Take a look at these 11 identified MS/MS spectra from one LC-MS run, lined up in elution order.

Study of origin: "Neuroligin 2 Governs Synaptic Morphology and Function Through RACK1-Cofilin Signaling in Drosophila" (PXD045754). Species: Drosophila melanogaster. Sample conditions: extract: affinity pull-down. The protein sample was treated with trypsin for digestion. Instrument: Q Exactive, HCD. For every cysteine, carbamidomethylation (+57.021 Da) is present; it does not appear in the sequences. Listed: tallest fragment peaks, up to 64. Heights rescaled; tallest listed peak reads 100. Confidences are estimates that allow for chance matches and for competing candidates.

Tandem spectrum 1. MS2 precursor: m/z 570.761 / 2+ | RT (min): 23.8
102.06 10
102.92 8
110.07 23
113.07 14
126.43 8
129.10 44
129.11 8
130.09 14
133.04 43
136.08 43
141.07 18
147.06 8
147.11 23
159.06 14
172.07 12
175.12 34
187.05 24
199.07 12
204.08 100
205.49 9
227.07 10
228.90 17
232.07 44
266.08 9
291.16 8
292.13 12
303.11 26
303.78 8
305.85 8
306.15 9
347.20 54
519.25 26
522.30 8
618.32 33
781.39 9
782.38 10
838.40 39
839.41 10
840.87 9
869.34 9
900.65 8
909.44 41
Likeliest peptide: CAAGYVGDATR (almost certain, 99%)
Interpreted peaks:
102.06 10 ?
102.92 8 ?
110.07 23 ?
113.07 14 ?
126.43 8 ?
129.10 44 ?
129.11 8 imm. R
130.09 14 ?
133.04 43 a1
136.08 43 imm. Y
141.07 18 ?
147.06 8 ?
147.11 23 ?
159.06 14 ?
172.07 12 ?
175.12 34 y1
187.05 24 ?
199.07 12 ?
204.08 100 a2
205.49 9 ?
227.07 10 ?
228.90 17 ?
232.07 44 b2
266.08 9 ?
291.16 8 ?
292.13 12 int(AGY)
303.11 26 b3
303.78 8 ?
305.85 8 ?
306.15 9 ?
347.20 54 y3
519.25 26 y5
522.30 8 ?
618.32 33 y6
781.39 9 y7
782.38 10 ?
838.40 39 y8
839.41 10 ?
840.87 9 ?
869.34 9 ?
900.65 8 ?
909.44 41 y9

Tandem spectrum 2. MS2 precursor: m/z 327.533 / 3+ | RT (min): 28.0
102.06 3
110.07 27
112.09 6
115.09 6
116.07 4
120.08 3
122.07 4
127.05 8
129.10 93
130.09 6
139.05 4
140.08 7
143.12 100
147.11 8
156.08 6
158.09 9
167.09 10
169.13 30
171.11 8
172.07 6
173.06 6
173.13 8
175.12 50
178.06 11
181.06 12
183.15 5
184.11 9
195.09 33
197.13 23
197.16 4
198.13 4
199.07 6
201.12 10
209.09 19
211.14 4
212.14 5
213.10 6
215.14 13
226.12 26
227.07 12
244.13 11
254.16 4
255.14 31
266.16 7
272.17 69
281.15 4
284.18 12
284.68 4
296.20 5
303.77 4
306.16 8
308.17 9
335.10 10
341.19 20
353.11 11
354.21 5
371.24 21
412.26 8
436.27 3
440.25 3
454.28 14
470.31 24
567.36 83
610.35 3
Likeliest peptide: GIDKPVVPR (almost certain, 99%)
Interpreted peaks:
102.06 3 ?
110.07 27 ?
112.09 6 imm. R-NH3
115.09 6 ?
116.07 4 ?
120.08 3 ?
122.07 4 ?
127.05 8 ?
129.10 93 ?
130.09 6 ?
139.05 4 ?
140.08 7 ?
143.12 100 a2
147.11 8 ?
156.08 6 ?
158.09 9 y1-NH3
167.09 10 ?
169.13 30 int(PV-CO)
171.11 8 b2
172.07 6 ?
173.06 6 ?
173.13 8 ?
175.12 50 y1
178.06 11 ?
181.06 12 ?
183.15 5 ?
184.11 9 ?
195.09 33 ?
197.13 23 int(PV)
197.16 4 ?
198.13 4 ?
199.07 6 ?
201.12 10 ?
209.09 19 ?
211.14 4 ?
212.14 5 ?
213.10 6 ?
215.14 13 ?
226.12 26 ?
227.07 12 ?
244.13 11 int(DK)
254.16 4 ?
255.14 31 y2-NH3
266.16 7 ?
272.17 69 y2
281.15 4 ?
284.18 12 ?
284.68 4 ?
296.20 5 int(PVV)
303.77 4 ?
306.16 8 ?
308.17 9 ?
335.10 10 ?
341.19 20 ?
353.11 11 ?
354.21 5 y3-NH3
371.24 21 y3
412.26 8 ?
436.27 3 ?
440.25 3 int(DKPV)
454.28 14 ?
470.31 24 y4
567.36 83 y5
610.35 3 b6

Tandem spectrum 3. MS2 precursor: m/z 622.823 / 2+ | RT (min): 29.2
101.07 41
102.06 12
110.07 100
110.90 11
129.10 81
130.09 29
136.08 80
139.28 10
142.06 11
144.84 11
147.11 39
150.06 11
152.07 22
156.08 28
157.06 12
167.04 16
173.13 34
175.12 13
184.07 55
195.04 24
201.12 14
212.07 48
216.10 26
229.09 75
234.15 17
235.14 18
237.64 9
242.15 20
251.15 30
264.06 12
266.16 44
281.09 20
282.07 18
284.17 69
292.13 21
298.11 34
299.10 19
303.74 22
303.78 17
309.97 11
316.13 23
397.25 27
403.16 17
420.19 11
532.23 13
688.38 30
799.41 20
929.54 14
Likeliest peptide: NNSLQYQLHK (almost certain, 99%)
Interpreted peaks:
101.07 41 imm. Q
102.06 12 ?
110.07 100 imm. H
110.90 11 ?
129.10 81 y1-H2O
130.09 29 y1-NH3
136.08 80 imm. Y
139.28 10 ?
142.06 11 ?
144.84 11 ?
147.11 39 y1
150.06 11 ?
152.07 22 ?
156.08 28 ?
157.06 12 ?
167.04 16 ?
173.13 34 int(SL-CO)
175.12 13 ?
184.07 55 ?
195.04 24 ?
201.12 14 int(SL)
212.07 48 b2-NH3
216.10 26 ?
229.09 75 b2
234.15 17 ?
235.14 18 ?
237.64 9 ?
242.15 20 int(LQ)
251.15 30 ?
264.06 12 ?
266.16 44 y2-H2O
281.09 20 ?
282.07 18 ?
284.17 69 y2
292.13 21 int(QY)
298.11 34 b3-H2O
299.10 19 b3-NH3
303.74 22 ?
303.78 17 ?
309.97 11 ?
316.13 23 b3
397.25 27 y3
403.16 17 ?
420.19 11 int(QYQ)
532.23 13 ?
688.38 30 y5
799.41 20 y6-NH3
929.54 14 y7

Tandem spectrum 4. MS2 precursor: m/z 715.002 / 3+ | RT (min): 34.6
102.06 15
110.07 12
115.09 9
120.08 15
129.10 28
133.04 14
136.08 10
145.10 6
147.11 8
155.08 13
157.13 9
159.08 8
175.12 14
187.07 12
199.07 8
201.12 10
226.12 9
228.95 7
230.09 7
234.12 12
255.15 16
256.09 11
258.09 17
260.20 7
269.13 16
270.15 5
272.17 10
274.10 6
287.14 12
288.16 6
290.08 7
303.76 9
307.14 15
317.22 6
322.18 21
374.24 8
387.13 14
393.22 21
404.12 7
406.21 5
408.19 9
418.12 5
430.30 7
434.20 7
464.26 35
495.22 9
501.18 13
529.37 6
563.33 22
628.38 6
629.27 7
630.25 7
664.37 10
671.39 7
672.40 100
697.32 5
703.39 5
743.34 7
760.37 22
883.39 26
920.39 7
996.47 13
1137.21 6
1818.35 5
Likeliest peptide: AIHAAVTGSGESAACPCENKL (highly likely, 90%)
Interpreted peaks:
102.06 15 imm. E
110.07 12 imm. H
115.09 9 ?
120.08 15 ?
129.10 28 ?
133.04 14 imm. C(cam)
136.08 10 ?
145.10 6 ?
147.11 8 ?
155.08 13 ?
157.13 9 a2
159.08 8 ?
175.12 14 ?
187.07 12 ?
199.07 8 ?
201.12 10 ?
226.12 9 ?
228.95 7 ?
230.09 7 ?
234.12 12 ?
255.15 16 ?
256.09 11 int(SGE-H2O)
258.09 17 ?
260.20 7 y2
269.13 16 ?
270.15 5 ?
272.17 10 ?
274.10 6 int(SGE)
287.14 12 ?
288.16 6 ?
290.08 7 ?
303.76 9 ?
307.14 15 ?
317.22 6 ?
322.18 21 b3
374.24 8 y3
387.13 14 int(PCE)
393.22 21 b4
404.12 7 int(CEN)
406.21 5 ?
408.19 9 ?
418.12 5 int(CPC)
430.30 7 ?
434.20 7 ?
464.26 35 b5
495.22 9 ?
501.18 13 int(PCEN)
529.37 6 ?
563.33 22 b6
628.38 6 ?
629.27 7 int(PCENK)
630.25 7 ?
664.37 10 b7
671.39 7 ?
672.40 100 ?
697.32 5 ?
703.39 5 b8-H2O
743.34 7 y6-NH3
760.37 22 y6
883.39 26 ?
920.39 7 y7
996.47 13 ?
1137.21 6 ?
1818.35 5 ?

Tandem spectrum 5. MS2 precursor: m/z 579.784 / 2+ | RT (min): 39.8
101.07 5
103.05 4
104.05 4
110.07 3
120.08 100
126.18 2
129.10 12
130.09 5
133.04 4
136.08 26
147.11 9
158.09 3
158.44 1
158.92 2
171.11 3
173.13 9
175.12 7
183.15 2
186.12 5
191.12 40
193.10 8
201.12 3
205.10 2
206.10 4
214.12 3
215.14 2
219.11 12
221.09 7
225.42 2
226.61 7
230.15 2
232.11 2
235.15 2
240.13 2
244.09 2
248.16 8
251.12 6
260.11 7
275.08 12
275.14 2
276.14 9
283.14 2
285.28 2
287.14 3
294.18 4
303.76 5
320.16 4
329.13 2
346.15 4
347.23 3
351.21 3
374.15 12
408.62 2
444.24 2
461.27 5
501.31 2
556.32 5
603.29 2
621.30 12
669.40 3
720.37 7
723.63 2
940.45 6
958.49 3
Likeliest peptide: AFGYVCNVTK (almost certain, 99%)
Interpreted peaks:
101.07 5 ?
103.05 4 ?
104.05 4 ?
110.07 3 ?
120.08 100 imm. F
126.18 2 ?
129.10 12 y1-H2O
130.09 5 y1-NH3
133.04 4 imm. C(cam)
136.08 26 imm. Y
147.11 9 y1
158.09 3 ?
158.44 1 ?
158.92 2 ?
171.11 3 ?
173.13 9 int(VT-CO)
175.12 7 ?
183.15 2 ?
186.12 5 int(NV-CO)
191.12 40 a2
193.10 8 int(GY-CO)
201.12 3 int(VT)
205.10 2 int(FG)
206.10 4 ?
214.12 3 int(NV)
215.14 2 ?
219.11 12 b2
221.09 7 int(GY)
225.42 2 ?
226.61 7 ?
230.15 2 y2-H2O
232.11 2 int(VC-CO)
235.15 2 ?
240.13 2 ?
244.09 2 ?
248.16 8 y2
251.12 6 ?
260.11 7 int(VC)
275.08 12 int(CN)
275.14 2 ?
276.14 9 b3
283.14 2 ?
285.28 2 ?
287.14 3 ?
294.18 4 ?
303.76 5 ?
320.16 4 int(GYV)
329.13 2 ?
346.15 4 ?
347.23 3 y3
351.21 3 ?
374.15 12 int(VCN)
408.62 2 ?
444.24 2 y4-NH3
461.27 5 y4
501.31 2 ?
556.32 5 ?
603.29 2 y5-H2O
621.30 12 y5
669.40 3 ?
720.37 7 y6
723.63 2 ?
940.45 6 y8
958.49 3 ?

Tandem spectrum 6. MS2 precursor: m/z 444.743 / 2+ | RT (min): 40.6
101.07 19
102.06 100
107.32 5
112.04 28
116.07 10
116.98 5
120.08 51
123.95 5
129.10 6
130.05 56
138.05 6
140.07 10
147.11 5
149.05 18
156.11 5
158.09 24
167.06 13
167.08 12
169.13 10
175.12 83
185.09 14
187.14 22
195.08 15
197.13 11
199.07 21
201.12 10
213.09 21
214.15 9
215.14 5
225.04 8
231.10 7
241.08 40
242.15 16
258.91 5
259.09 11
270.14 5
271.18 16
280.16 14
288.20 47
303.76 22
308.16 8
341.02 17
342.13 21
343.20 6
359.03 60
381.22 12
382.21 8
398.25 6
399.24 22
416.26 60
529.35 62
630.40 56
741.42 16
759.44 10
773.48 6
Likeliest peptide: (+42.01)-SETLQLR (almost certain, 99%)
Interpreted peaks:
101.07 19 imm. Q
102.06 100 a1
107.32 5 ?
112.04 28 ?
116.07 10 ?
116.98 5 ?
120.08 51 ?
123.95 5 ?
129.10 6 ?
130.05 56 b1
138.05 6 ?
140.07 10 ?
147.11 5 ?
149.05 18 ?
156.11 5 ?
158.09 24 y1-NH3
167.06 13 ?
167.08 12 ?
169.13 10 ?
175.12 83 y1
185.09 14 ?
187.14 22 int(TL-CO)
195.08 15 ?
197.13 11 int(TL-H2O)
199.07 21 ?
201.12 10 ?
213.09 21 ?
214.15 9 int(LQ-CO)
215.14 5 int(TL)
225.04 8 ?
231.10 7 a2
241.08 40 b2-H2O
242.15 16 int(LQ)
258.91 5 ?
259.09 11 b2
270.14 5 ?
271.18 16 y2-NH3
280.16 14 ?
288.20 47 y2
303.76 22 ?
308.16 8 ?
341.02 17 ?
342.13 21 b3-H2O
343.20 6 int(TLQ)
359.03 60 ?
381.22 12 ?
382.21 8 ?
398.25 6 y3-H2O
399.24 22 y3-NH3
416.26 60 y3
529.35 62 y4
630.40 56 y5
741.42 16 y6-H2O
759.44 10 y6
773.48 6 ?

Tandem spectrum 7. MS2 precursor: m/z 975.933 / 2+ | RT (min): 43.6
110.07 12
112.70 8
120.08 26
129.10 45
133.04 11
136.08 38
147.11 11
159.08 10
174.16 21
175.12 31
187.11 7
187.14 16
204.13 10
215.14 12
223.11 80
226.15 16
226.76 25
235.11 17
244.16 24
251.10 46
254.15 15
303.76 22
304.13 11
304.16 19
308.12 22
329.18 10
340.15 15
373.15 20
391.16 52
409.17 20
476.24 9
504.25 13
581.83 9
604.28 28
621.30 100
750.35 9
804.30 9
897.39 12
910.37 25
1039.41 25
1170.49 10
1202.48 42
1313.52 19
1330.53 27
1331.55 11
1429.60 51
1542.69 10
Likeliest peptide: SYGTIVQYECEPGYER (almost certain, 99%)
Interpreted peaks:
110.07 12 ?
112.70 8 ?
120.08 26 ?
129.10 45 ?
133.04 11 imm. C(cam)
136.08 38 imm. Y
147.11 11 ?
159.08 10 int(GT)
174.16 21 ?
175.12 31 y1
187.11 7 ?
187.14 16 int(TI-CO)
204.13 10 ?
215.14 12 int(TI)
223.11 80 a2
226.15 16 ?
226.76 25 ?
235.11 17 ?
244.16 24 ?
251.10 46 b2
254.15 15 ?
303.76 22 ?
304.13 11 ?
304.16 19 y2
308.12 22 b3
329.18 10 ?
340.15 15 ?
373.15 20 ?
391.16 52 b4-H2O
409.17 20 b4
476.24 9 ?
504.25 13 b5-H2O
581.83 9 ?
604.28 28 y5-NH3
621.30 100 y5
750.35 9 y6
804.30 9 ?
897.39 12 ?
910.37 25 y7
1039.41 25 y8
1170.49 10 ?
1202.48 42 y9
1313.52 19 b11-NH3
1330.53 27 y10
1331.55 11 ?
1429.60 51 y11
1542.69 10 y12

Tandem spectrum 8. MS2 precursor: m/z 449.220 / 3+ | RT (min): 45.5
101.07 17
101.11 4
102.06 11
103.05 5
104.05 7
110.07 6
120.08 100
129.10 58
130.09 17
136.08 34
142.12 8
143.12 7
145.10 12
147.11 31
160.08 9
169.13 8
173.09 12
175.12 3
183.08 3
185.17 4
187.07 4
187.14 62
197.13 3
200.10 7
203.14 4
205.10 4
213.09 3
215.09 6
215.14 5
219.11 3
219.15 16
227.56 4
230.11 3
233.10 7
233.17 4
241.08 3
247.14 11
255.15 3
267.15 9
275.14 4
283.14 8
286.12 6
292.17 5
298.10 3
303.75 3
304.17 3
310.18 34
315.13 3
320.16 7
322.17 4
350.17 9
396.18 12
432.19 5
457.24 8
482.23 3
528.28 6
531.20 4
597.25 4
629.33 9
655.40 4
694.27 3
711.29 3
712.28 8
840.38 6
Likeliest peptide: MTAQEGVTAFYK (almost certain, 99%)
Interpreted peaks:
101.07 17 imm. Q
101.11 4 imm. K
102.06 11 imm. E
103.05 5 ?
104.05 7 imm. M
110.07 6 ?
120.08 100 imm. F
129.10 58 y1-H2O
130.09 17 y1-NH3
136.08 34 imm. Y
142.12 8 ?
143.12 7 ?
145.10 12 int(TA-CO)
147.11 31 y1
160.08 9 ?
169.13 8 ?
173.09 12 int(TA)
175.12 3 ?
183.08 3 ?
185.17 4 ?
187.07 4 int(EG)
187.14 62 ?
197.13 3 ?
200.10 7 int(AQ)
203.14 4 ?
205.10 4 a2
213.09 3 ?
215.09 6 b2-H2O
215.14 5 ?
219.11 3 int(AF)
219.15 16 ?
227.56 4 ?
230.11 3 ?
233.10 7 b2
233.17 4 ?
241.08 3 ?
247.14 11 ?
255.15 3 ?
267.15 9 ?
275.14 4 ?
283.14 8 ?
286.12 6 b3-H2O
292.17 5 y2-H2O
298.10 3 ?
303.75 3 ?
304.17 3 ?
310.18 34 y2
315.13 3 int(QEG)
320.16 7 int(TAF)
322.17 4 ?
350.17 9 ?
396.18 12 ?
432.19 5 b4
457.24 8 y3
482.23 3 ?
528.28 6 y4
531.20 4 ?
597.25 4 ?
629.33 9 y5
655.40 4 ?
694.27 3 ?
711.29 3 ?
712.28 8 ?
840.38 6 ?

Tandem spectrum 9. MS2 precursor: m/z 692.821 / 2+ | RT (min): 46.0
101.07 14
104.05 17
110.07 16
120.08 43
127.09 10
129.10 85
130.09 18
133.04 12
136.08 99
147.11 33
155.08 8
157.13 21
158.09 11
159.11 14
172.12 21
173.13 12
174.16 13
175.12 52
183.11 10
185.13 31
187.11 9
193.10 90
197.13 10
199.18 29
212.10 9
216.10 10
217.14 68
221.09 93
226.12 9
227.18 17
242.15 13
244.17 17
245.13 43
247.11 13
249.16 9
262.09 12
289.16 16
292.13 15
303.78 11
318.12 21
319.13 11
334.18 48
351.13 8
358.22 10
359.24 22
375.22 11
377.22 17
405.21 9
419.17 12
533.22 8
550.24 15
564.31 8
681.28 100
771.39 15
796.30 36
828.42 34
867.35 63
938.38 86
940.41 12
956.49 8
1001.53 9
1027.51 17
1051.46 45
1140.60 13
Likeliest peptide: GYILAADMNTCR (almost certain, 99%)
Interpreted peaks:
101.07 14 ?
104.05 17 imm. M
110.07 16 ?
120.08 43 ?
127.09 10 ?
129.10 85 ?
130.09 18 ?
133.04 12 imm. C(cam)
136.08 99 imm. Y
147.11 33 ?
155.08 8 ?
157.13 21 int(LA-CO)
158.09 11 y1-NH3
159.11 14 ?
172.12 21 ?
173.13 12 ?
174.16 13 ?
175.12 52 y1
183.11 10 ?
185.13 31 int(LA)
187.11 9 ?
193.10 90 a2
197.13 10 ?
199.18 29 int(IL-CO)
212.10 9 ?
216.10 10 int(NT)
217.14 68 ?
221.09 93 b2
226.12 9 ?
227.18 17 int(IL)
242.15 13 ?
244.17 17 ?
245.13 43 ?
247.11 13 ?
249.16 9 ?
262.09 12 int(TC)
289.16 16 ?
292.13 15 ?
303.78 11 ?
318.12 21 y2-NH3
319.13 11 ?
334.18 48 b3
351.13 8 ?
358.22 10 ?
359.24 22 ?
375.22 11 ?
377.22 17 ?
405.21 9 ?
419.17 12 y3-NH3
533.22 8 y4-NH3
550.24 15 y4
564.31 8 ?
681.28 100 y5
771.39 15 ?
796.30 36 y6
828.42 34 ?
867.35 63 y7
938.38 86 y8
940.41 12 ?
956.49 8 ?
1001.53 9 ?
1027.51 17 ?
1051.46 45 y9
1140.60 13 ?

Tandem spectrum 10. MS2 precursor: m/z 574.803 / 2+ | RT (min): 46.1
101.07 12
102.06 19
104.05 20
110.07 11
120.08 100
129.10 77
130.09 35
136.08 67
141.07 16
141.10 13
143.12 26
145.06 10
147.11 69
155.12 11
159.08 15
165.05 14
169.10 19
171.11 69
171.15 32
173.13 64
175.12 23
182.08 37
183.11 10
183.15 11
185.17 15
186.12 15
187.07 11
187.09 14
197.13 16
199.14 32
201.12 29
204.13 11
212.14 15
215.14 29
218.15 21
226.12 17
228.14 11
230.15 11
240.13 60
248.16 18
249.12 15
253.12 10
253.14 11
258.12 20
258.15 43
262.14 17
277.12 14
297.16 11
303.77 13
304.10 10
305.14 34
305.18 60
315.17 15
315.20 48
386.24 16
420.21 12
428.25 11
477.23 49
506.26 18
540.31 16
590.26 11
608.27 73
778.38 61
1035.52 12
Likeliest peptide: LGSLGIMGDGTK (almost certain, 99%)
Interpreted peaks:
101.07 12 ?
102.06 19 ?
104.05 20 imm. M
110.07 11 ?
120.08 100 ?
129.10 77 y1-H2O
130.09 35 y1-NH3
136.08 67 ?
141.07 16 ?
141.10 13 ?
143.12 26 a2
145.06 10 ?
147.11 69 y1
155.12 11 ?
159.08 15 ?
165.05 14 ?
169.10 19 ?
171.11 69 b2
171.15 32 ?
173.13 64 ?
175.12 23 ?
182.08 37 ?
183.11 10 ?
183.15 11 ?
185.17 15 ?
186.12 15 ?
187.07 11 ?
187.09 14 ?
197.13 16 ?
199.14 32 ?
201.12 29 ?
204.13 11 ?
212.14 15 ?
215.14 29 ?
218.15 21 ?
226.12 17 ?
228.14 11 ?
230.15 11 a3
240.13 60 b3-H2O
248.16 18 y2
249.12 15 ?
253.12 10 ?
253.14 11 ?
258.12 20 ?
258.15 43 b3
262.14 17 ?
277.12 14 ?
297.16 11 ?
303.77 13 ?
304.10 10 int(MGD)
305.14 34 ?
305.18 60 y3
315.17 15 int(GSLG)
315.20 48 ?
386.24 16 ?
420.21 12 y4
428.25 11 b5
477.23 49 y5
506.26 18 ?
540.31 16 ?
590.26 11 y6-H2O
608.27 73 y6
778.38 61 y8
1035.52 12 y11

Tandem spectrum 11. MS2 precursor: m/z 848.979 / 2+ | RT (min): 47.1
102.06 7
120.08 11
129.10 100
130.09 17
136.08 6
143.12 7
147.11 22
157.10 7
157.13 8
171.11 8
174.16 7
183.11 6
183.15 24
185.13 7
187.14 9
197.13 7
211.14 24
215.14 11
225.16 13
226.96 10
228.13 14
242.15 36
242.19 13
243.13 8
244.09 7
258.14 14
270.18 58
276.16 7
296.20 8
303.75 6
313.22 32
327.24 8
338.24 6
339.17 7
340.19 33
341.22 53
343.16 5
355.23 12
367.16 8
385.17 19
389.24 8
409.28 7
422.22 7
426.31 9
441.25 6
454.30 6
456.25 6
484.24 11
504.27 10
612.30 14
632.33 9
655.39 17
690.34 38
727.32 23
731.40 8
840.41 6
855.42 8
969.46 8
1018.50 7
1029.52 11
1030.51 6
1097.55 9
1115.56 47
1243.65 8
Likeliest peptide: VGLAIKPGTEVQDLEK (almost certain, 99%)
Interpreted peaks:
102.06 7 imm. E
120.08 11 ?
129.10 100 a2
130.09 17 y1-NH3
136.08 6 ?
143.12 7 int(GL-CO)
147.11 22 y1
157.10 7 b2
157.13 8 int(LA-CO)
171.11 8 int(GL)
174.16 7 ?
183.11 6 ?
183.15 24 ?
185.13 7 int(LA)
187.14 9 ?
197.13 7 ?
211.14 24 ?
215.14 11 int(LE-CO)
225.16 13 ?
226.96 10 ?
228.13 14 int(VQ)
242.15 36 int(GLA)
242.19 13 a3
243.13 8 int(LE)
244.09 7 int(QD)
258.14 14 y2-H2O
270.18 58 b3
276.16 7 y2
296.20 8 ?
303.75 6 ?
313.22 32 a4
327.24 8 ?
338.24 6 ?
339.17 7 ?
340.19 33 ?
341.22 53 b4
343.16 5 int(VQD)
355.23 12 int(GLAI)
367.16 8 ?
385.17 19 int(PGTE)
389.24 8 y3
409.28 7 ?
422.22 7 ?
426.31 9 a5
441.25 6 ?
454.30 6 b5
456.25 6 int(VQDL)
484.24 11 int(PGTEV)
504.27 10 y4
612.30 14 int(PGTEVQ)
632.33 9 y5
655.39 17 ?
690.34 38 ?
727.32 23 ?
731.40 8 y6
840.41 6 ?
855.42 8 ?
969.46 8 ?
1018.50 7 y9
1029.52 11 ?
1030.51 6 ?
1097.55 9 y10-H2O
1115.56 47 y10
1243.65 8 y11